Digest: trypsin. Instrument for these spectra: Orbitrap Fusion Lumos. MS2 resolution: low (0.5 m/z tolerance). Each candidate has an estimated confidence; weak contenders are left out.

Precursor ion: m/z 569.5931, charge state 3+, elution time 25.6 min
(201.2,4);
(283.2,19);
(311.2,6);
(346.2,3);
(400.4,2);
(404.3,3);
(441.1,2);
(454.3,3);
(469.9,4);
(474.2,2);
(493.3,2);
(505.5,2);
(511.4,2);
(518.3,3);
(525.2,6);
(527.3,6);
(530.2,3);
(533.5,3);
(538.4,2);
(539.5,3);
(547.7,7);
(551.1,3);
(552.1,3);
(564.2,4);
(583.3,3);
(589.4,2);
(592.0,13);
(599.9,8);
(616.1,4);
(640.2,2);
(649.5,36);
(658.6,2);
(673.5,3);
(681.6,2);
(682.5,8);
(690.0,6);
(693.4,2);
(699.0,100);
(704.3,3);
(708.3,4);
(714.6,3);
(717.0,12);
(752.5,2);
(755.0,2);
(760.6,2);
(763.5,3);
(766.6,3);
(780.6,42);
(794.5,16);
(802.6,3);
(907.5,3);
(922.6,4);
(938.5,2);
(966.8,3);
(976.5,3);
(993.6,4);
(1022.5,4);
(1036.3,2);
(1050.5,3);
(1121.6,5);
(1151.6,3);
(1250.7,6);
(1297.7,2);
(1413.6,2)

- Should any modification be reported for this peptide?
  None to report.

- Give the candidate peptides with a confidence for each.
  FYVDEDRQSYGAEK
ID confidence: 99%

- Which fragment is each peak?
  699.0 is y12++, 780.6 is y13++, 649.5 is y11++, 283.2 is a2+, 592.0 is y10++, 525.2 is b4+, 311.2 is b2+, 469.9 is y8++, 404.3 is y4+, 1413.6 is b12-H2O+, 938.5 is y8+, 1297.7 is y11+

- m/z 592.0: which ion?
  The identity of the m/z 592.0 peak is y10++: the last 10 residues (EDRQSYGAEK), charge 2+.

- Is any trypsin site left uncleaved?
  1: after R7.

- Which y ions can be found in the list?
  y4, y8, y10, y11, y12 and y13.